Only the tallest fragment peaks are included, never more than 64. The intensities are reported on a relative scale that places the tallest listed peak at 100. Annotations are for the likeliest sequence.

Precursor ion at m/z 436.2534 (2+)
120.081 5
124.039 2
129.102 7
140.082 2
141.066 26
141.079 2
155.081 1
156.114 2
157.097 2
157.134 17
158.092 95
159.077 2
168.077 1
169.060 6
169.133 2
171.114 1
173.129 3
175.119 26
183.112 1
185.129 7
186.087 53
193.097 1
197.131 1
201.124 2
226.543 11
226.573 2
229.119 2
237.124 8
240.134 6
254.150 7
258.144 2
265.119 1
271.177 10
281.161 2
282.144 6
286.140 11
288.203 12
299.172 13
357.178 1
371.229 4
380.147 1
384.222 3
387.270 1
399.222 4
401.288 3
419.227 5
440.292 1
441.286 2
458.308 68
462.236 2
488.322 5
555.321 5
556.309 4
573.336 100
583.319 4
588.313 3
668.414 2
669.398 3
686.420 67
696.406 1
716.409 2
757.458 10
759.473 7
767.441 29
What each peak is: y1 = 175.119, y2 = 288.203, y3 = 401.288, y4 = 458.308, y5 = 573.336, y6 = 686.420, y7 = 757.458, b2 = 186.087, b3 = 299.172, y4-17 = 441.286, y5-18 = 555.321, y5-17 = 556.309, y6-18 = 668.414, y6-17 = 669.398, b2-18 = 168.077, b2-17 = 169.060, b3-18 = 281.161, b3-17 = 282.144, a2 = 158.092, a3 = 271.177, int AI-28 = 157.134, int GL = 171.114, int AI = 185.129, int ID-28 = 201.124, int ID = 229.119, int IDG = 286.140, int AIDG = 357.178, int IDGL = 399.222
Call: NAIDGLIR
How sure: 99%
PTMs: none
Elemental formula: C37H66N12O12
Matched intensity: 76%
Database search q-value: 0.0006
Neutral mass: 870.492 Da

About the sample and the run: organism=Fomitopsis pinicola. The digesting enzyme was trypsin. The instrument in this experiment was Orbitrap Exploris 480.